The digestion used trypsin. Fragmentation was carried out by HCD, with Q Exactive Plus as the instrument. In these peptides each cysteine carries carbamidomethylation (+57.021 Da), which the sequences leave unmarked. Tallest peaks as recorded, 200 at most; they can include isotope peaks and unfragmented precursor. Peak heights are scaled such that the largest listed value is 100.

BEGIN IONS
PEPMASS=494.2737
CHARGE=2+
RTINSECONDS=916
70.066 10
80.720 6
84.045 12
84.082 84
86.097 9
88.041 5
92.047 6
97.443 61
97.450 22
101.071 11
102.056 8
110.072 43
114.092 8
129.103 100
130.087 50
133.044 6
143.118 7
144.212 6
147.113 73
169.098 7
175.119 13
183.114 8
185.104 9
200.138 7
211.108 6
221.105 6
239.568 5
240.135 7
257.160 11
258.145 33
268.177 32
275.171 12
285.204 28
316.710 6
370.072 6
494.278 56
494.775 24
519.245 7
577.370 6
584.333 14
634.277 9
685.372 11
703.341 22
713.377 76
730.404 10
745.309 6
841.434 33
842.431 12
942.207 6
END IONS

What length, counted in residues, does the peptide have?
It has 8 residues.

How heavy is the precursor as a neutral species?
By the relation M = (m/z − 1.00728) × 2, M is 986.533 Da.

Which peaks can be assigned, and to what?
147.113 [y1 +K]; 275.171 [y2 +Q]; 703.341 [y6]; 285.204 [b2 +KR]; 584.333 [b5 +PAM]; 713.377 [b6 +E]; 841.434 [b7 +Q]; 129.103 [y1-H2O]; 130.087 [y1-NH3]; 257.160 [y2-H2O]; 258.145 [y2-NH3]; 268.177 [b2-NH3]; 169.098 [internal PA]; 70.066 [immonium P]; 84.045 [immonium E-H2O]; 84.082 [immonium K-NH3]; 101.071 [immonium Q]; 102.056 [immonium E]; 842.431 [b7 13C]

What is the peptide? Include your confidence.
KRPAMEQK
Reliability: 98%

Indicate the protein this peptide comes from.
TBC1 domain family, member 19 (Tbc1d19, Q8VDV7), residues 123 to 130.

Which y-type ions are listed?
y1, y2 and y6.

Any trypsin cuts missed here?
1 skipped, after K1.

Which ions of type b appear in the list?
b2, b5, b6 and b7.